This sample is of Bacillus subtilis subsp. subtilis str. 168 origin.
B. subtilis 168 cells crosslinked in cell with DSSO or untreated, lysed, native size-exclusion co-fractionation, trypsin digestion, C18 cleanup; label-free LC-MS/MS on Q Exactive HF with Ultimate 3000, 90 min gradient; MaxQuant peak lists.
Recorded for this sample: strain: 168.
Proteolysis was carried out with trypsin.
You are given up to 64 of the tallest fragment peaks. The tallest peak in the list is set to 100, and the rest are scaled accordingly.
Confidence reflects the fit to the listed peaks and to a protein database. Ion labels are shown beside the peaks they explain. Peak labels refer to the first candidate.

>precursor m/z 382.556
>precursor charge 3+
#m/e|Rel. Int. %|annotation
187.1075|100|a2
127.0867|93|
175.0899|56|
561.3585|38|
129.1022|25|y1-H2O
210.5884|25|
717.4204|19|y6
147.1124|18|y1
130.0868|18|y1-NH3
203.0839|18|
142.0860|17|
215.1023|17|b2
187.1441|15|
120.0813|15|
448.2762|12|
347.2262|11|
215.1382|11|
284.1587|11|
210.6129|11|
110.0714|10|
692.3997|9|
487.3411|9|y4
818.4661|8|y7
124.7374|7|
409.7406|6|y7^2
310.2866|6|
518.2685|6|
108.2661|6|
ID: DVITTEALRK
Match confidence: high
PTMs: none
Theoretical neutral mass: 1144.6452 Da
Backbone bonds with an ion: 5 of 9
Protein: Replicative helicase loading/DNA remodeling protein DnaB (dnaB, P07908)
Position in protein: 260-269
Taxon: Bacillus subtilis
Precursor neutral mass: 1144.646 Da